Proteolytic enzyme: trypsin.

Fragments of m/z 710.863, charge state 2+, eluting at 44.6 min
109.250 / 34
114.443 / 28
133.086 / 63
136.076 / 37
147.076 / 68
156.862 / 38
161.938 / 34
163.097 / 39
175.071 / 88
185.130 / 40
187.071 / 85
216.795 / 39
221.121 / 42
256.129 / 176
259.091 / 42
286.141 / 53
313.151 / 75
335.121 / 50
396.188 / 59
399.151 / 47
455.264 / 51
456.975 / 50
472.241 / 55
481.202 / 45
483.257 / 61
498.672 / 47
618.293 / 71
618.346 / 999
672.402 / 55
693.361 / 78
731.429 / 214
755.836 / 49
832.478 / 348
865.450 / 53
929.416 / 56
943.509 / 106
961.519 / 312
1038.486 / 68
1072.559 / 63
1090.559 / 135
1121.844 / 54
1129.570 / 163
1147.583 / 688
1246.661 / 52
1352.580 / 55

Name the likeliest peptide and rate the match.
SSVGEETLPSSSLK (prob. 0.99)

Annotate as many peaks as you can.
618.346 -> y6, 1147.583 -> y11, 832.478 -> y8, 961.519 -> y9, 731.429 -> y7, 256.129 -> b3-H2O, 1129.570 -> y11-H2O, 1090.559 -> y10, 943.509 -> y9-H2O, 175.071 -> b2, 187.071 -> int(GE), 313.151 -> b4-H2O, 147.076 -> a2, 1072.559 -> y10-H2O, 472.241 -> int(PSSSL), 286.141 -> int(VGE), 1246.661 -> y12, 259.091 -> int(EE)

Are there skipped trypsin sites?
No, none.